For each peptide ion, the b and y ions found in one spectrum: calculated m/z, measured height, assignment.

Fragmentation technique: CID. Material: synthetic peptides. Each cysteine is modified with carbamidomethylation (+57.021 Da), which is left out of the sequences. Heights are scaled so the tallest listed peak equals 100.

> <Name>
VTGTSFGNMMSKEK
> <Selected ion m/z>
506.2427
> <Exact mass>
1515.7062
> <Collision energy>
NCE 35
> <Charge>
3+
m/z:147.11 h:1 annotation:y1
m/z:201.12 h:12 annotation:b2
m/z:246.14 h:1 annotation:y4++
m/z:258.14 h:1 annotation:b3
m/z:276.16 h:1 annotation:y2
m/z:311.67 h:1 annotation:y5++
m/z:359.19 h:1 annotation:b4
m/z:377.19 h:1 annotation:y6++
m/z:404.25 h:1 annotation:y3
m/z:434.21 h:1 annotation:y7++
m/z:446.22 h:1 annotation:b5
m/z:462.72 h:2 annotation:y8++
m/z:491.28 h:2 annotation:y4
m/z:536.25 h:2 annotation:y9++
m/z:579.77 h:5 annotation:y10++
m/z:593.29 h:1 annotation:b6
m/z:621.29 h:1 annotation:b12++
m/z:622.32 h:1 annotation:y5
m/z:630.29 h:2 annotation:y11++
m/z:650.31 h:7 annotation:b7
m/z:658.80 h:100 annotation:y12++
m/z:685.81 h:1 annotation:b13++
m/z:709.33 h:61 annotation:y13++
m/z:753.36 h:1 annotation:y6
m/z:764.36 h:1 annotation:b8
m/z:867.41 h:1 annotation:y7
m/z:895.40 h:1 annotation:b9
m/z:924.43 h:1 annotation:y8
m/z:1026.44 h:1 annotation:b10
m/z:1158.53 h:1 annotation:y10
m/z:1241.57 h:1 annotation:b12
//

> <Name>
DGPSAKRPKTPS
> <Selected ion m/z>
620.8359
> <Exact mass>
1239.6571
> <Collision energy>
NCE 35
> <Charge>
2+
m/z:203.10 h:3 annotation:y2
m/z:270.11 h:1 annotation:b3
m/z:304.15 h:2 annotation:y3
m/z:343.20 h:1 annotation:y6++
m/z:357.14 h:1 annotation:b4
m/z:407.25 h:1 annotation:y7++
m/z:428.18 h:1 annotation:b5
m/z:432.25 h:1 annotation:y4
m/z:442.77 h:1 annotation:y8++
m/z:469.26 h:3 annotation:b9++
m/z:486.29 h:1 annotation:y9++
m/z:519.79 h:3 annotation:b10++
m/z:529.30 h:3 annotation:y5
m/z:534.81 h:5 annotation:y10++
m/z:556.27 h:1 annotation:b6
m/z:563.32 h:100 annotation:y11++
m/z:568.31 h:3 annotation:b11++
m/z:685.40 h:4 annotation:y6
m/z:712.37 h:3 annotation:b7
m/z:813.49 h:5 annotation:y7
m/z:884.53 h:2 annotation:y8
m/z:937.52 h:4 annotation:b9
m/z:971.56 h:1 annotation:y9
m/z:1038.57 h:3 annotation:b10
m/z:1068.62 h:1 annotation:y10
m/z:1125.64 h:1 annotation:y11
//

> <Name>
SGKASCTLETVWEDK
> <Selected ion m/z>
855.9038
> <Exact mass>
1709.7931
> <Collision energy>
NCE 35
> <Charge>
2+
m/z:262.14 h:15 annotation:y2
m/z:273.16 h:8 annotation:b3
m/z:344.19 h:29 annotation:b4
m/z:391.18 h:14 annotation:y3
m/z:403.20 h:1 annotation:b8++
m/z:431.22 h:19 annotation:b5
m/z:510.26 h:1 annotation:y8++
m/z:518.24 h:1 annotation:b10++
m/z:577.26 h:100 annotation:y4
m/z:591.26 h:19 annotation:b6
m/z:640.79 h:1 annotation:y10++
m/z:660.82 h:3 annotation:b12++
m/z:676.33 h:29 annotation:y5
m/z:684.31 h:4 annotation:y11++
m/z:692.30 h:15 annotation:b7
m/z:725.34 h:7 annotation:b13++
m/z:777.38 h:67 annotation:y6
m/z:782.85 h:7 annotation:b14++
m/z:783.88 h:86 annotation:y13++
m/z:805.39 h:30 annotation:b8
m/z:812.39 h:20 annotation:y14++
m/z:906.42 h:52 annotation:y7
m/z:934.43 h:40 annotation:b9
m/z:1019.50 h:37 annotation:y8
m/z:1035.48 h:19 annotation:b10
m/z:1120.55 h:51 annotation:y9
m/z:1134.55 h:70 annotation:b11
m/z:1280.58 h:48 annotation:y10
m/z:1320.63 h:25 annotation:b12
m/z:1367.61 h:90 annotation:y11
m/z:1438.65 h:73 annotation:y12
m/z:1449.67 h:31 annotation:b13
m/z:1564.69 h:25 annotation:b14
m/z:1566.75 h:7 annotation:y13
//

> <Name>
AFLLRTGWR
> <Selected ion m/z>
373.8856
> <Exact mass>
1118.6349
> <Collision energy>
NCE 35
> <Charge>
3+
m/z:175.12 h:1 annotation:y1
m/z:209.61 h:1 annotation:y3++
m/z:219.11 h:12 annotation:b2
m/z:260.14 h:1 annotation:y4++
m/z:301.19 h:2 annotation:b5++
m/z:332.20 h:2 annotation:b3
m/z:338.19 h:2 annotation:y5++
m/z:351.72 h:1 annotation:b6++
m/z:361.20 h:1 annotation:y2
m/z:380.23 h:1 annotation:b7++
m/z:394.73 h:14 annotation:y6++
m/z:418.22 h:1 annotation:y3
m/z:445.28 h:1 annotation:b4
m/z:451.27 h:100 annotation:y7++
m/z:519.27 h:1 annotation:y4
m/z:524.81 h:6 annotation:y8++
m/z:601.38 h:1 annotation:b5
m/z:759.45 h:1 annotation:b7
//

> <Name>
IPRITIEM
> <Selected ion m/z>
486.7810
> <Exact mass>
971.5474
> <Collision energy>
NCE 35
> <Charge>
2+
m/z:150.06 h:21 annotation:y1
m/z:211.14 h:2 annotation:b2
m/z:279.10 h:16 annotation:y2
m/z:291.19 h:1 annotation:b5++
m/z:347.73 h:3 annotation:b6++
m/z:367.25 h:4 annotation:b3
m/z:392.18 h:6 annotation:y3
m/z:412.26 h:81 annotation:b7++
m/z:430.24 h:14 annotation:y7++
m/z:480.33 h:6 annotation:b4
m/z:493.23 h:1 annotation:y4
m/z:581.38 h:17 annotation:b5
m/z:606.32 h:4 annotation:y5
m/z:694.46 h:76 annotation:b6
m/z:762.42 h:5 annotation:y6
m/z:823.50 h:100 annotation:b7
m/z:859.47 h:11 annotation:y7
//

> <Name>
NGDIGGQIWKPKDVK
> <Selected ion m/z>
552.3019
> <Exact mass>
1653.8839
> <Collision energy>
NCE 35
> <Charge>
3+
m/z:172.07 h:4 annotation:b2
m/z:181.11 h:1 annotation:y3++
m/z:245.16 h:1 annotation:y4++
m/z:246.18 h:23 annotation:y2
m/z:287.10 h:10 annotation:b3
m/z:357.73 h:1 annotation:y6++
m/z:400.18 h:5 annotation:b4
m/z:450.77 h:2 annotation:y7++
m/z:457.20 h:7 annotation:b5
m/z:489.30 h:3 annotation:y4
m/z:507.31 h:2 annotation:y8++
m/z:514.23 h:7 annotation:b6
m/z:535.27 h:14 annotation:b10++
m/z:571.34 h:2 annotation:y9++
m/z:583.80 h:3 annotation:b11++
m/z:586.36 h:3 annotation:y5
m/z:599.85 h:7 annotation:y10++
m/z:628.36 h:63 annotation:y11++
m/z:642.28 h:1 annotation:b7
m/z:647.85 h:2 annotation:b12++
m/z:684.90 h:42 annotation:y12++
m/z:705.36 h:100 annotation:b13++
m/z:714.45 h:3 annotation:y6
m/z:742.42 h:20 annotation:y13++
m/z:754.90 h:4 annotation:b14++
m/z:755.37 h:4 annotation:b8
m/z:770.93 h:16 annotation:y14++
m/z:900.53 h:1 annotation:y7
m/z:941.45 h:1 annotation:b9
m/z:1013.61 h:1 annotation:y8
m/z:1069.54 h:1 annotation:b10
//

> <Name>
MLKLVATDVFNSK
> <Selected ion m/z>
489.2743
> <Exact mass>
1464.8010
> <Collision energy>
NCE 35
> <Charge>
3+
m/z:147.11 h:1 annotation:y1
m/z:187.12 h:5 annotation:b3++
m/z:234.14 h:6 annotation:y2
m/z:245.13 h:20 annotation:b2
m/z:248.13 h:2 annotation:y4++
m/z:293.19 h:3 annotation:b5++
m/z:297.67 h:16 annotation:y5++
m/z:328.71 h:11 annotation:b6++
m/z:348.19 h:17 annotation:y3
m/z:355.18 h:12 annotation:y6++
m/z:373.23 h:3 annotation:b3
m/z:379.24 h:25 annotation:b7++
m/z:405.70 h:55 annotation:y7++
m/z:436.75 h:59 annotation:b8++
m/z:441.22 h:15 annotation:y8++
m/z:486.28 h:1 annotation:b9++
m/z:486.31 h:1 annotation:b4
m/z:495.26 h:100 annotation:y4
m/z:547.30 h:2 annotation:y10++
m/z:559.82 h:3 annotation:b10++
m/z:585.38 h:26 annotation:b5
m/z:594.32 h:56 annotation:y5
m/z:611.35 h:44 annotation:y11++
m/z:616.84 h:2 annotation:b11++
m/z:656.42 h:34 annotation:b6
m/z:667.89 h:41 annotation:y12++
m/z:709.35 h:55 annotation:y6
m/z:757.46 h:12 annotation:b7
m/z:810.40 h:14 annotation:y7
m/z:872.49 h:29 annotation:b8
m/z:881.44 h:3 annotation:y8
m/z:971.56 h:2 annotation:b9
m/z:980.50 h:1 annotation:y9
m/z:1093.59 h:1 annotation:y10
m/z:1118.63 h:1 annotation:b10
//

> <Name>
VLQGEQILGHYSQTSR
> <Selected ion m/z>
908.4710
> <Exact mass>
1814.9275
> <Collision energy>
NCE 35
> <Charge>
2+
m/z:262.15 h:1 annotation:y2
m/z:341.22 h:2 annotation:b3
m/z:363.20 h:5 annotation:y3
m/z:398.24 h:1 annotation:b4
m/z:468.22 h:1 annotation:y8++
m/z:491.26 h:4 annotation:y4
m/z:524.76 h:1 annotation:y9++
m/z:527.28 h:6 annotation:b5
m/z:538.30 h:1 annotation:b10++
m/z:578.29 h:25 annotation:y5
m/z:581.30 h:1 annotation:y10++
m/z:645.33 h:3 annotation:y11++
m/z:655.34 h:6 annotation:b6
m/z:709.85 h:3 annotation:y12++
m/z:738.37 h:18 annotation:y13++
m/z:741.35 h:39 annotation:y6
m/z:768.43 h:14 annotation:b7
m/z:777.90 h:1 annotation:b14++
m/z:802.39 h:16 annotation:y14++
m/z:858.94 h:11 annotation:y15++
m/z:878.41 h:34 annotation:y7
m/z:881.51 h:13 annotation:b8
m/z:935.43 h:100 annotation:y8
m/z:938.53 h:4 annotation:b9
m/z:1048.52 h:73 annotation:y9
m/z:1075.59 h:19 annotation:b10
m/z:1161.60 h:26 annotation:y10
m/z:1238.65 h:21 annotation:b11
m/z:1289.66 h:20 annotation:y11
m/z:1325.68 h:6 annotation:b12
m/z:1418.70 h:4 annotation:y12
m/z:1453.74 h:7 annotation:b13
m/z:1475.72 h:15 annotation:y13
m/z:1554.79 h:3 annotation:b14
m/z:1603.78 h:2 annotation:y14
m/z:1641.82 h:2 annotation:b15
//

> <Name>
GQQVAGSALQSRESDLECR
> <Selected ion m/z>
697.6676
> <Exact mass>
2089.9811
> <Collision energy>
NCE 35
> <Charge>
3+
m/z:314.15 h:9 annotation:b3
m/z:335.15 h:2 annotation:y2
m/z:390.17 h:1 annotation:y6++
m/z:413.21 h:12 annotation:b4
m/z:454.69 h:1 annotation:y7++
m/z:464.19 h:1 annotation:y3
m/z:484.25 h:11 annotation:b5
m/z:532.74 h:4 annotation:y8++
m/z:541.27 h:2 annotation:b6
m/z:576.26 h:5 annotation:y9++
m/z:577.28 h:6 annotation:y4
m/z:592.31 h:3 annotation:b12++
m/z:628.30 h:1 annotation:b7
m/z:640.29 h:3 annotation:y10++
m/z:656.83 h:2 annotation:b13++
m/z:692.30 h:1 annotation:y5
m/z:732.35 h:8 annotation:y12++
m/z:757.86 h:2 annotation:b15++
m/z:775.86 h:9 annotation:y13++
m/z:779.34 h:2 annotation:y6
m/z:804.38 h:74 annotation:y14++
m/z:812.43 h:1 annotation:b9
m/z:814.41 h:2 annotation:b16++
m/z:839.89 h:100 annotation:y15++
m/z:878.93 h:1 annotation:b17++
m/z:889.43 h:49 annotation:y16++
m/z:908.38 h:3 annotation:y7
m/z:940.48 h:1 annotation:b10
m/z:953.46 h:75 annotation:y17++
m/z:958.94 h:1 annotation:b18++
m/z:1027.52 h:1 annotation:b11
m/z:1064.48 h:1 annotation:y8
m/z:1151.51 h:1 annotation:y9
m/z:1183.62 h:1 annotation:b12
m/z:1279.57 h:1 annotation:y10
m/z:1312.66 h:1 annotation:b13
//

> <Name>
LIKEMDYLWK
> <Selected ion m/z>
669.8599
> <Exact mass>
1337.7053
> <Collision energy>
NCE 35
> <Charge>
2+
m/z:227.18 h:3 annotation:b2
m/z:308.18 h:1 annotation:b5++
m/z:333.19 h:6 annotation:y2
m/z:355.27 h:2 annotation:b3
m/z:428.21 h:1 annotation:y6++
m/z:446.28 h:2 annotation:y3
m/z:447.23 h:1 annotation:b7++
m/z:484.31 h:9 annotation:b4
m/z:492.73 h:1 annotation:y7++
m/z:556.78 h:100 annotation:y8++
m/z:596.81 h:2 annotation:b9++
m/z:609.34 h:41 annotation:y4
m/z:613.32 h:15 annotation:y9++
m/z:615.35 h:4 annotation:b5
m/z:724.37 h:6 annotation:y5
m/z:730.38 h:32 annotation:b6
m/z:855.41 h:18 annotation:y6
m/z:893.44 h:3 annotation:b7
m/z:984.45 h:35 annotation:y7
m/z:1006.53 h:9 annotation:b8
m/z:1112.54 h:23 annotation:y8
m/z:1192.61 h:7 annotation:b9
m/z:1225.63 h:1 annotation:y9
//